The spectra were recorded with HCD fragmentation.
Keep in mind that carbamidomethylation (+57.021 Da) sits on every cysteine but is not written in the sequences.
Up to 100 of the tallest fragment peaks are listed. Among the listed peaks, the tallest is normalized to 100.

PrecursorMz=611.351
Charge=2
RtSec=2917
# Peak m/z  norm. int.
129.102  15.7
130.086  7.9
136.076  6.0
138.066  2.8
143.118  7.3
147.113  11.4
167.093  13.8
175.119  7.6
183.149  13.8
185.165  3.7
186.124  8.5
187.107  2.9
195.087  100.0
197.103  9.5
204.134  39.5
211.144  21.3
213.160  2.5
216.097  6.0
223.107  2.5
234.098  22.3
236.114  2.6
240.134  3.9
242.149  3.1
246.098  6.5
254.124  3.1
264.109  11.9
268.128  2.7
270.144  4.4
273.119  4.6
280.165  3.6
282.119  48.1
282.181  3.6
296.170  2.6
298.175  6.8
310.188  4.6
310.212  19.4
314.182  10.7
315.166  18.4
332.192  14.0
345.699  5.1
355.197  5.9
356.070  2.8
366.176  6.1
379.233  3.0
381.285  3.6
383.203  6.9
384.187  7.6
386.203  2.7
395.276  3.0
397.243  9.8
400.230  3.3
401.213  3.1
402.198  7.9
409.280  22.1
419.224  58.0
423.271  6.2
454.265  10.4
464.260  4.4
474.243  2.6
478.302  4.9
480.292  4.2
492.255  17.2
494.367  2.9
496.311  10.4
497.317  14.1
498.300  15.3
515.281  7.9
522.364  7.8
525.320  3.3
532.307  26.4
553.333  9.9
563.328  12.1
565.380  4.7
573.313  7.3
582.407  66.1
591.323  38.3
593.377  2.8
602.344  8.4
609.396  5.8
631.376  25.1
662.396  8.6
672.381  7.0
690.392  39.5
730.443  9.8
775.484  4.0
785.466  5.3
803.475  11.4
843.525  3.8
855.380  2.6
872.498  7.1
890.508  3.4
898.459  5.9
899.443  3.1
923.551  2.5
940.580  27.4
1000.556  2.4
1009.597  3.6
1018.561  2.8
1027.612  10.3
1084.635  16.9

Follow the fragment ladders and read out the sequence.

Given a precursor m/z of 611.351 and a charge of 2+, the neutral mass equals 1220.687 Da.

From the C-terminus, the y series, with water plus one proton (19.018) as its origin:
y1 147.113: +128.095 = K
y2 204.134: +57.021 = G
y3 332.192: +128.058 = Q
y4 419.224: +87.032 = S
y5 532.307: +113.083 = L/I
y6 631.376: +99.069 = V
y7 730.443: +99.067 = V
y8 843.525: +113.082 = L/I
y9 940.580: +97.055 = P
y10 1027.612: +87.032 = S
y11 1084.635: +57.023 = G
Subtracting the last y ion from MH+: 137.06 = H

From a start of one proton (1.007), the b ions read from the N-terminal end:
b2 195.087: +194.080 = a gap that fits G + H (order open)
b3 282.119: +87.032 = S
b5 492.255: +210.136 = a gap that fits L/I + P (order open)
b6 591.323: +99.068 = V
b7 690.392: +99.069 = V
b8 803.475: +113.083 = L/I
b9 890.508: +87.033 = S
b10 1018.561: +128.053 = Q
Taking water and the last b ion from MH+ leaves 185.12 = a gap that fits G + K (order open)

The matched peptide reads HGSPLVVISQGK and has a calculated mass of 1220.688 Da. The masses do not tell L from I, so that choice is not read from the ladders.

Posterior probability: 0.99
Fragment assignments: y1 (147.11); y2 (204.13); y3 (332.19); y4 (419.22); y5 (532.31); y6 (631.38); y7 (730.44); y8 (843.53); y9 (940.58); y10 (1027.61); y11 (1084.64); b2 (195.09); b3 (282.12); b5 (492.26); b6 (591.32); b7 (690.39); b7 2+ (345.70); b8 (803.48); b9 (890.51); b10 (1018.56); y1-H2O (129.10); y1-NH3 (130.09); y2-H2O (186.12); y2-NH3 (187.11); y3-H2O (314.18); y3-NH3 (315.17); y4-H2O (401.21); y4-NH3 (402.20); y5-NH3 (515.28); y9-NH3 (923.55); y10-H2O (1009.60); b3-H2O (264.11); b5-H2O (474.24); b6-H2O (573.31); b7-H2O (672.38); b8-H2O (785.47); b9-H2O (872.50); b10-H2O (1000.56); a2 (167.09); a3 (254.12); a5 (464.26); a6 (563.33); a7 (662.40); a8 (775.48); prec-H2O 2+ (602.34); internal PL-CO (183.15); internal LV-CO (185.17); internal PL (211.14); internal LV (213.16); internal SQ (216.10); internal SQG (273.12); internal SPL-H2O (280.17); internal SPL (298.18); internal PLV (310.21); internal GSPL (355.20); internal ISQG (386.20); internal SPLV (397.24); internal PLVV (409.28); internal PLVVI (522.36); internal PLVVIS (609.40)